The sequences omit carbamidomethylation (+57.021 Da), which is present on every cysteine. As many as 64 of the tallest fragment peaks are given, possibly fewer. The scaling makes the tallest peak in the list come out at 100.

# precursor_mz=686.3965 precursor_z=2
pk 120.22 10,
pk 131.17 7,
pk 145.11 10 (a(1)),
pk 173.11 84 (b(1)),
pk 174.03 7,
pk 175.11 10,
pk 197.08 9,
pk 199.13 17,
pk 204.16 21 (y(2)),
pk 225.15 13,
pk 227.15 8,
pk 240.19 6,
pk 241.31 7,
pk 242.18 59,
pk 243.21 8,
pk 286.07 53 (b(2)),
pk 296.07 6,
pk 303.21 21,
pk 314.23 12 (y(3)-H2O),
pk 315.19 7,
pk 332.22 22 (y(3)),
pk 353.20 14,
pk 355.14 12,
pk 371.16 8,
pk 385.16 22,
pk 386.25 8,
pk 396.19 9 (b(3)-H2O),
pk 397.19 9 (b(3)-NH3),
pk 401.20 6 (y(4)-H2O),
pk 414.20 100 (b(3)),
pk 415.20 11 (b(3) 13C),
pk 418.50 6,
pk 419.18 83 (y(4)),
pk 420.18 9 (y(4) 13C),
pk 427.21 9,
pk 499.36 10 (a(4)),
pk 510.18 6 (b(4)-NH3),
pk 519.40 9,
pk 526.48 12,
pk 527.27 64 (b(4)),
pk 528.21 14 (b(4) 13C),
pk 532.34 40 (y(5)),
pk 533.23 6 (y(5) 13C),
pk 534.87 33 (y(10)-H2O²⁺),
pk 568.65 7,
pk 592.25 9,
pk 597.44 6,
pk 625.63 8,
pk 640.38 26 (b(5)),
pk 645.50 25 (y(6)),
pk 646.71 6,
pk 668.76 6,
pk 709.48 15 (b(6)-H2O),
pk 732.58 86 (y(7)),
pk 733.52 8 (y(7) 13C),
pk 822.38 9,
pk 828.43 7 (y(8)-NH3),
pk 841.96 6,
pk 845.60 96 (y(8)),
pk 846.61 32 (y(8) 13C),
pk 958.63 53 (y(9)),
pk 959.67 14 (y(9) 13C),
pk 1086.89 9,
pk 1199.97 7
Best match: [Carbamyl]-ELQILSLLSQGK
Certainty: high
Competing matches: nothing close
PTMs: carbamylation on the N-terminus
Calculated monoisotopic mass: 1370.7769 Da
Precursor mass error: +1.1 ppm
Intensity explained: 72%
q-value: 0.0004
Neutral mass: 1370.778 Da
Residues whose order the peaks leave open: G11-K12

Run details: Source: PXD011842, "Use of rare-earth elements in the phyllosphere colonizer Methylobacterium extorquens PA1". The sample was taken from Methylorubrum extorquens PA1. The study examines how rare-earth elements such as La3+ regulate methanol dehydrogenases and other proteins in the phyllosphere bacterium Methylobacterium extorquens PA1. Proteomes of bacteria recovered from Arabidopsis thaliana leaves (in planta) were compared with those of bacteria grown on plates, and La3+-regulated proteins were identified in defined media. Recorded for this sample: strain: PA1; material: bacterial cells. Digestion: trypsin. Fragmentation by HCD; spectra measured on Orbitrap Fusion. Fragment masses are of low resolution, good to about 0.5 m/z.